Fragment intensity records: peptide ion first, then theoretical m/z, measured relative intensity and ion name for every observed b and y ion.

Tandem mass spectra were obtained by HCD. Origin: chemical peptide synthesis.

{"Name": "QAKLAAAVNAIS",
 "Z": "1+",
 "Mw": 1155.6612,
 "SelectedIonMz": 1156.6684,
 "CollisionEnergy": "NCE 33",
 "mz": [200.103,328.198,441.282,512.319,583.356,654.393,753.462,867.505,938.542],
 "intensity": [0.435,0.572,0.992,0.830,0.820,1.000,0.427,0.359,0.434],
 "assignment": ["b2","b3","b4","b5","b6","b7","b8","b9","b10"]}

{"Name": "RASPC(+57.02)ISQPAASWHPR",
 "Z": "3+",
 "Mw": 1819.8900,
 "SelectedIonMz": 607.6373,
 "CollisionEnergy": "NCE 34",
 "mz": [158.092,175.119,272.172,286.634,315.178,343.176,377.193,386.692,409.231,461.238,499.248,572.261,595.310,682.342,685.345,753.379,772.377,824.416,900.436,921.469,1049.528,1068.526,1136.560],
 "intensity": [0.025,0.220,0.246,0.080,0.082,0.061,0.042,0.105,0.111,0.159,0.038,0.648,0.105,0.249,0.230,0.329,0.224,0.250,0.341,1.000,0.055,0.029,0.046],
 "assignment": ["b3++","y1","y2","b5++","b3","b6++","y6++","b7++","y3","y8++","b9++","b5","y4","y5","b6","y6","b7","y7","b8","y8","y9","b10","y10"]}

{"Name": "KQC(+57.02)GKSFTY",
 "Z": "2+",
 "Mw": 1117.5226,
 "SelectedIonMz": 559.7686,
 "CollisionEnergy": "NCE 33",
 "mz": [182.081,257.161,283.129,345.174,417.191,418.708,430.197,469.232,474.213,495.721,517.229,602.308,645.324,689.340,702.346,836.408,862.376,937.456,990.435],
 "intensity": [0.665,0.179,1.000,0.048,0.155,0.139,0.037,0.209,0.204,0.048,0.032,0.365,0.109,0.120,0.274,0.316,0.608,0.125,0.215],
 "assignment": ["y1","b2","y2","b6++","b3","b7++","y3","b8++","b4","y8++","y4","b5","y5","b6","y6","b7","y7","b8","y8"]}

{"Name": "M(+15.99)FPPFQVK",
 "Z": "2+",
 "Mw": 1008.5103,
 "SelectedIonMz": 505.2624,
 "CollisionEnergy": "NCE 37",
 "mz": [147.113,246.181,261.158,295.111,309.684,358.211,374.240,521.308,618.361,715.414,862.482],
 "intensity": [0.150,0.072,0.028,0.072,0.040,0.151,0.081,0.103,0.535,1.000,0.027],
 "assignment": ["y1","y2","y4++","b2","y5++","y6++","y3","y4","y5","y6","y7"]}

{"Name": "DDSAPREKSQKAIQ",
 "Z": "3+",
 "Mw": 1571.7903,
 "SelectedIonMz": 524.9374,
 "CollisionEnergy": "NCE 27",
 "mz": [147.076,231.061,260.160,318.093,337.695,389.130,401.743,450.215,459.293,493.731,544.315,557.760,587.351,592.841,621.807,628.359,657.326,671.875,674.383,713.868,729.389,771.327,899.422],
 "intensity": [0.298,0.317,0.043,0.108,0.037,0.031,0.015,0.023,0.022,0.027,0.022,0.010,0.030,0.703,0.063,0.295,0.107,1.000,0.081,0.542,0.089,0.013,0.028],
 "assignment": ["y1","b2","y2","b3","y6++","b4","y7++","b8++","y4","b9++","y9++","b10++","y5","y10++","b11++","y11++","b12++","y12++","y6","b13++","y13++","b7","b8"]}

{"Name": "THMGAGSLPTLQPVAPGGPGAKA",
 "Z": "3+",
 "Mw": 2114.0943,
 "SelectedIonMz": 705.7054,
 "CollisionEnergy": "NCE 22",
 "mz": [218.150,239.114,327.682,363.201,370.154,426.705,443.261,461.261,477.229,500.283,533.771,557.304,597.800,642.266,646.327,654.357,680.883,695.861,725.394,731.380,755.350,824.462,921.515,949.483,953.451,1049.574,1066.535,1194.594],
 "intensity": [0.010,0.007,0.059,0.010,0.008,0.006,0.009,0.541,0.062,0.006,0.112,0.008,0.388,0.023,0.056,0.236,0.089,0.044,0.125,0.058,0.232,0.049,1.000,0.009,0.104,0.099,0.094,0.201],
 "assignment": ["y2","b2","y8++","y9++","b3","b9++","y5","y11++","b10++","y6","b11++","y7","b12++","b7","b13++","y8","y15++","b14++","y9","b15++","b8","y10","y11","b21++","b10","y12","b11","b12"]}

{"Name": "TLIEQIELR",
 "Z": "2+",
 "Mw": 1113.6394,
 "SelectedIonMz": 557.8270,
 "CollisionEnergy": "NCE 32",
 "mz": [175.119,215.139,288.203,328.223,329.698,394.219,417.246,450.761,457.266,507.303,530.330,585.324,658.388,698.408,787.431,900.515,940.535,1013.599],
 "intensity": [0.093,0.758,0.149,0.072,0.011,0.009,0.117,0.036,0.022,0.005,0.187,0.013,0.419,0.005,0.876,1.000,0.004,0.019],
 "assignment": ["y1","b2","y2","b3","y5++","y6++","y3","y7++","b4","y8++","y4","b5","y5","b6","y6","y7","b8","y8"]}

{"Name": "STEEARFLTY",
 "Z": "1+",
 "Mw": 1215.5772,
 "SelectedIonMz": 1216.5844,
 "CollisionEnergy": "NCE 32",
 "mz": [189.087,283.129,318.130,447.172,518.209,674.310,699.382,770.420,821.379,899.462,934.463,1028.505,1035.510],
 "intensity": [0.029,0.053,0.051,0.146,0.109,0.486,0.068,1.000,0.109,0.394,0.142,0.038,0.213],
 "assignment": ["b2","y2","b3","b4","b5","b6","y5","y6","b7","y7","b8","y8","b9"]}